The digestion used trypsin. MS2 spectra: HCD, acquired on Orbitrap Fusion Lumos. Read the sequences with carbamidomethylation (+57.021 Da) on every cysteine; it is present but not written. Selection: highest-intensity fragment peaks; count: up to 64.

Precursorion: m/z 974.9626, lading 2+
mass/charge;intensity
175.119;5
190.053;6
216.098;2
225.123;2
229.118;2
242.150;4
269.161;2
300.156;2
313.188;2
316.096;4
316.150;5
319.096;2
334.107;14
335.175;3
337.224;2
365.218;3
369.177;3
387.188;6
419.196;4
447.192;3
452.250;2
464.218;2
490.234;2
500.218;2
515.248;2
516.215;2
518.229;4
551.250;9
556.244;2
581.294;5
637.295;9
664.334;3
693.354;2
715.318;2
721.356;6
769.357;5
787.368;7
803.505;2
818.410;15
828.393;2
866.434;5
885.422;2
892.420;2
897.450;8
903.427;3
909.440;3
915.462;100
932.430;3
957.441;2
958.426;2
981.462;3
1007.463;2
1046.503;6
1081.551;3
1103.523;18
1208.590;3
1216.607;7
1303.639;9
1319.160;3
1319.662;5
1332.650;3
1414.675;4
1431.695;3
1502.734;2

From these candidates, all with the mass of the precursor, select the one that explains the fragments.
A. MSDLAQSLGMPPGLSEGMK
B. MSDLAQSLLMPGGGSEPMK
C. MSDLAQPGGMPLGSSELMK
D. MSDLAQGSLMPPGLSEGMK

Selected: A, MSDLAQSLGMPPGLSEGMK. Matched b and y ions stand at 18 for A, 9 for B, 7 for C and 16 for D.

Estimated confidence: very strong, 99%
What each peak is: [(216.098, "int QS"), (229.118, "int DL"), (300.156, "int DLA"), (313.188, "int LAQ"), (316.096, "b(3)-18"), (316.150, "int SDL"), (334.107, "b(3)"), (335.175, "y(3)"), (365.218, "int PPGL"), (387.188, "int SDLA"), (419.196, "a(4)"), (447.192, "b(4)"), (452.250, "int PPGLS"), (464.218, "y(4)"), (490.234, "a(5)"), (500.218, "b(5)-18"), (518.229, "b(5)"), (551.250, "y(5)"), (581.294, "int PPGLSE"), (664.334, "y(6)"), (721.356, "y(7)"), (818.410, "y(8)"), (828.393, "b(8)-18"), (885.422, "b(9)-18"), (897.450, "y(9)-18"), (903.427, "b(9)"), (909.440, "y(18)^2+"), (915.462, "y(9)"), (1046.503, "y(10)"), (1103.523, "y(11)"), (1216.607, "y(12)"), (1303.639, "y(13)"), (1414.675, "y(14)-17"), (1431.695, "y(14)"), (1502.734, "y(15)")]